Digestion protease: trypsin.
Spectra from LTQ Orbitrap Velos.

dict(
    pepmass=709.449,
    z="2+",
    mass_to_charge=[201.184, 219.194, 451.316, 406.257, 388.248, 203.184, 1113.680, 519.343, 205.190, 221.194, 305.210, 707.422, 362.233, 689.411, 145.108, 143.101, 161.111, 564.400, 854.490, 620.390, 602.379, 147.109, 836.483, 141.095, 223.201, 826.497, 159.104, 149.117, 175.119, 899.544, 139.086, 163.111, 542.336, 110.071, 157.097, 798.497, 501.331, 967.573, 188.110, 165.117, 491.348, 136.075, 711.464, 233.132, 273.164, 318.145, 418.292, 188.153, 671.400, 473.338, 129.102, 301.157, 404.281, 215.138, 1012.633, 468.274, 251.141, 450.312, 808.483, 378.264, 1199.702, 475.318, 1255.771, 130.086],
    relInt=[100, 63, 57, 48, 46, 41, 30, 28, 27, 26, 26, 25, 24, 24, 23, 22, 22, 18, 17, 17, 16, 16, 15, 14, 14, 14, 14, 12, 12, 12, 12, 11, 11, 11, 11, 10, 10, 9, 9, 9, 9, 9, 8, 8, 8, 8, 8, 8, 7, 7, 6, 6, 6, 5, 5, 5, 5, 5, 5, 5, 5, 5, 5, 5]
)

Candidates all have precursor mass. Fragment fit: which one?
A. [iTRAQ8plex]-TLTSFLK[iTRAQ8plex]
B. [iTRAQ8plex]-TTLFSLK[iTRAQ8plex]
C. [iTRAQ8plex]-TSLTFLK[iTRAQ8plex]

A, peptide [iTRAQ8plex]-TLTSFLK[iTRAQ8plex]. b and y ions matched: 12 for A, 8 for B and 8 for C.

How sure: confident
Matched peaks: cleaved tag = 305.210; a1 = 378.264; b1 = 406.257; y1 = 451.316; a2 = 491.348; b2-H2O = 501.331; b2 = 519.343; y2 = 564.400; b3-H2O = 602.379; b3 = 620.390; b4-H2O = 689.411; b4 = 707.422; y3 = 711.464; y4 = 798.497; a5 = 826.497; b5-H2O = 836.483; b5 = 854.490; y5 = 899.544; b6 = 967.573; y6 = 1012.633